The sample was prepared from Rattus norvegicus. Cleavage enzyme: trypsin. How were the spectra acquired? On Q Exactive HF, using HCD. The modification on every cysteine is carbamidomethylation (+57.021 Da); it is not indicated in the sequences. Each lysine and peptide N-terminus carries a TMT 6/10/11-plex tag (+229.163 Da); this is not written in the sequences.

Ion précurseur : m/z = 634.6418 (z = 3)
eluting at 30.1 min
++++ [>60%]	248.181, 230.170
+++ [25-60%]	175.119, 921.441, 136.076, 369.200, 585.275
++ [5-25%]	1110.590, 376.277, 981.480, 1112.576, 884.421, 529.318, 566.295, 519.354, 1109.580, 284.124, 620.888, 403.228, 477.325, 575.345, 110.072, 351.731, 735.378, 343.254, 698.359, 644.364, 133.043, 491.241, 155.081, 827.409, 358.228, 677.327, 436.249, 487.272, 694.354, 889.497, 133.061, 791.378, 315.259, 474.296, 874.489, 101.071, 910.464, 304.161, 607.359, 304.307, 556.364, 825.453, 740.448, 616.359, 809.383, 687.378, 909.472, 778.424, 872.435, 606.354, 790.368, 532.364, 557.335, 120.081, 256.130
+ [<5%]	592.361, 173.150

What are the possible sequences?
IMTCADPGEITN[Deamidated]GHR
Confidence in the match: confident
Alternative assignments: none

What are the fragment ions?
{"175.119": "y_1", "369.200": "y_3", "585.275": "y_5", "698.359": "y_6", "827.409": "y_7", "884.421": "y_8", "981.480": "y_9", "491.241": "y_9(2+)", "343.254": "b_1", "474.296": "b_2", "575.345": "b_3", "735.378": "b_4", "921.441": "b_6", "809.383": "y_7-H2O", "557.335": "b_3-H2O", "315.259": "a_1", "284.124": "int. ADP", "110.072": "imm. H", "133.043": "imm. C(cam)", "230.170": "tag ion"}